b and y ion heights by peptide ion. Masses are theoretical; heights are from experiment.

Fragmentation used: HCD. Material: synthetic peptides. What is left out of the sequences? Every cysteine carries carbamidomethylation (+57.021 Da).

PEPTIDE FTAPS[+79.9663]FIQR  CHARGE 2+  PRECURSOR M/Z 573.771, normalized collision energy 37
175.1190	519	y1
249.1234	320	b2
303.1775	330	y2
414.1942	999	y6++
416.2616	290	y3
449.7128	50	y7++
563.3300	390	y4

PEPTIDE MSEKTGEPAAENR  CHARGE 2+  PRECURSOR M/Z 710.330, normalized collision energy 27
175.1190	40	y1
289.1619	180	y2
348.1224	130	b3
418.2045	40	y3
476.2173	210	b4
489.2416	90	y4
536.7727	350	y10++
577.2650	240	b5
601.2940	250	y11++
634.2865	70	b6
644.8101	290	y12++
657.3315	999	y6
763.3291	430	b7
786.3741	100	y7
843.3955	649	y8
944.4432	979	y9
1072.5382	100	y10
1131.4987	70	b11
1201.5808	40	y11

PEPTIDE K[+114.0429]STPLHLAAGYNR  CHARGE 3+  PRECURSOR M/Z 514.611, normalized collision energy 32
175.1190	110	y1
330.1772	40	b2
389.7140	320	b6++
431.2249	80	b3
446.2560	60	b7++
451.2356	260	y8++
452.2252	40	y3
481.7745	40	b8++
507.7776	30	y9++
509.2467	230	y4
556.3040	290	y10++
580.2838	529	y5
606.8278	240	y11++
641.3617	300	b5
650.3439	240	y12++
651.3209	999	y6
764.4050	539	y7
778.4206	60	b6
901.4639	160	y8
1014.5479	30	y9
1111.6007	40	y10